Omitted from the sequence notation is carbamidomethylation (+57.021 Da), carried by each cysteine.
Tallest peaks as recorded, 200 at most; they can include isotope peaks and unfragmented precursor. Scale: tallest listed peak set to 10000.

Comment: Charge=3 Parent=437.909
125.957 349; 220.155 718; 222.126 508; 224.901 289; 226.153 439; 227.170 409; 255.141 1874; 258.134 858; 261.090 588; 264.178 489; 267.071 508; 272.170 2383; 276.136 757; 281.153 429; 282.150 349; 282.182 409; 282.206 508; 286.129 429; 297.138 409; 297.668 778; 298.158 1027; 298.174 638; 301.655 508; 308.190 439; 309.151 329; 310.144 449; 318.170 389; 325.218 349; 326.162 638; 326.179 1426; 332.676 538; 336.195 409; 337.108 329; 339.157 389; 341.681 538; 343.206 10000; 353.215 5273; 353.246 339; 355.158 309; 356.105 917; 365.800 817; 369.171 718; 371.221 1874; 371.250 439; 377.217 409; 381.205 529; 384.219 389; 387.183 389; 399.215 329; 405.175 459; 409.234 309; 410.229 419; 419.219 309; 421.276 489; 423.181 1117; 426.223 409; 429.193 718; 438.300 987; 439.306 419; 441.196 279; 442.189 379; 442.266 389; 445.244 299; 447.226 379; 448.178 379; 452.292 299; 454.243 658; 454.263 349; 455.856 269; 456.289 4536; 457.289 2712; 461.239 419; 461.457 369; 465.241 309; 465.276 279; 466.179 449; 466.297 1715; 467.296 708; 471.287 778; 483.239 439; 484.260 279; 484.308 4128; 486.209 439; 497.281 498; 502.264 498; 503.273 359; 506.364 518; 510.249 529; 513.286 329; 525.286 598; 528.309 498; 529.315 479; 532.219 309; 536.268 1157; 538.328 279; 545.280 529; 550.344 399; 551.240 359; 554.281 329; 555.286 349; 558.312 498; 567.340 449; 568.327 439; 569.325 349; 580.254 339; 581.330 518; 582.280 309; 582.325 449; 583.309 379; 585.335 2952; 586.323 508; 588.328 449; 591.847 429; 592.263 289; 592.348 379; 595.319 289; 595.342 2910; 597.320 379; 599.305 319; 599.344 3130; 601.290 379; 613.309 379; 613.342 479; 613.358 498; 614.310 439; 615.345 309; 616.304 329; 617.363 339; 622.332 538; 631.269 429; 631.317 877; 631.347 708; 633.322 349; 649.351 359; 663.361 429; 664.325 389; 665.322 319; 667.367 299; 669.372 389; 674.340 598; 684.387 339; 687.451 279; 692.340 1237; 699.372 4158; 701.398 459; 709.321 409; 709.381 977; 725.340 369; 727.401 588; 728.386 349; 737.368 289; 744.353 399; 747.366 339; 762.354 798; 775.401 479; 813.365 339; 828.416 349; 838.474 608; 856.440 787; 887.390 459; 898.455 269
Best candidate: EKLIENEIAPR
How sure: 99%
Modifications: none
Monoisotopic mass: 1310.7194 Da
Share of listed intensity explained: 44%
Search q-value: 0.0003
Neutral mass: 1310.705 Da
Residues whose order the peaks leave open: K2-L3, P10-R11
Fragment assignments: 272.170 y2, 343.206 y3, 456.289 y4, 585.335 y5, 699.372 y6, 828.416 y7, 591.847 y10++, 371.221 b3, 484.308 b4, 613.358 b5, 727.401 b6, 856.440 b7, 255.141 y2-NH3, 326.179 y3-NH3, 341.681 y6-NH3++, 353.215 b3-H2O, 466.297 b4-H2O, 595.342 b5-H2O, 298.174 b5-H2O++, 709.381 b6-H2O, 282.182 int. IAP, 457.289 y4 iso1, 467.296 b4-H2O iso1, 592.348 y10++ iso1

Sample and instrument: The peptides come from proteins digested with trypsin.